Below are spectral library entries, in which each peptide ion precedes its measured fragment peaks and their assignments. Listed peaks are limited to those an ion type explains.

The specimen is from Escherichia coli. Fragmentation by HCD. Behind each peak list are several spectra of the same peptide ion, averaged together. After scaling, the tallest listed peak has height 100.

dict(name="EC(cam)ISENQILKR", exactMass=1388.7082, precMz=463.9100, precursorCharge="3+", mz=np.array([102.0552,158.0923,175.1190,183.1129,189.0870,201.1233,217.0817,243.1089,272.0698,290.0806,303.2138,386.2455,416.2980,441.7615,450.7671,485.7707,494.2828,529.3820,550.8249,657.4400,754.4582,771.4839,987.5575]), intensity=np.array([18,9,58,9,22,40,18,10,50,13,16,27,37,13,15,12,100,30,28,14,11,29,19]), ann=["a1","y1-NH3","y1","int(IS-H2O)","int(SE-CO)","int(IS)","int(SE)","int(NQ)","b2-H2O","b2","y2","y6 2+","y3","y7-H2O 2+","y7 2+","y8-NH3 2+","y8 2+","y4","y9 2+","y5","y6-NH3","y6","y8"])
Confidence: 0.99

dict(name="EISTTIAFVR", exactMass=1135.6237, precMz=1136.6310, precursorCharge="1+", mz=np.array([86.0970,112.0874,157.1084,175.1187,215.1398,243.1346,274.1878,421.2567,492.2911,514.2510,532.2612,627.3376,645.3462,698.3700,716.3818,1007.5842,1118.6195,1119.6035]), intensity=np.array([8,7,3,100,4,3,3,3,4,22,4,10,3,7,4,18,46,3]), ann=["imm(L/I)","imm(R-NH3)","y1-H2O","y1","a2","b2","y2","y3","y4","b5-H2O","b5","b6-H2O","b6","b7-H2O","b7","y9","precursor-H2O","precursor-NH3"])
Confidence: 0.99